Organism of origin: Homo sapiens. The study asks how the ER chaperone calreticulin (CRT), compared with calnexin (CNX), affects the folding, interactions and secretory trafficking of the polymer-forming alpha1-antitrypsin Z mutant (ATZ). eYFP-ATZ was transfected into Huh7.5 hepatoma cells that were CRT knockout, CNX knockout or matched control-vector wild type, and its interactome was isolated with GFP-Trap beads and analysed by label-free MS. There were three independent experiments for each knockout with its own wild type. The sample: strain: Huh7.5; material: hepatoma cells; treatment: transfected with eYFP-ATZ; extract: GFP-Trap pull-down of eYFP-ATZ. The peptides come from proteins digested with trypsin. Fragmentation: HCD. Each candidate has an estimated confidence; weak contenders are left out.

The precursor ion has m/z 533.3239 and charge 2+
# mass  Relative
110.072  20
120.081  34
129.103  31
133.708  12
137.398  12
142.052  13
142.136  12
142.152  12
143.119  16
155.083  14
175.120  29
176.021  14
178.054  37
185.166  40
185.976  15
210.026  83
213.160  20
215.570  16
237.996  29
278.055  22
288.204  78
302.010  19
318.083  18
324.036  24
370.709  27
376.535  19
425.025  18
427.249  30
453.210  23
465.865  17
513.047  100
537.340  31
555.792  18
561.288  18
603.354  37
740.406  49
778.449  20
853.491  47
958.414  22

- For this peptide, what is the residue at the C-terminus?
  R = arginine.

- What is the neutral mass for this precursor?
  It is 1064.633 Da, since (m/z − 1.00728) × 2 gives that value.

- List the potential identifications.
  IVLHSLDLR
Reliability: almost certain

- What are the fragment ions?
  immonium H = 110.072; y1 = 175.120; a2 = 185.166; b2 = 213.160; y2 = 288.204; y6²⁺ = 370.709; y7²⁺ = 427.249; int. HSLD = 453.210; y5 = 603.354; y6 = 740.406; b7 = 778.449; y7 = 853.491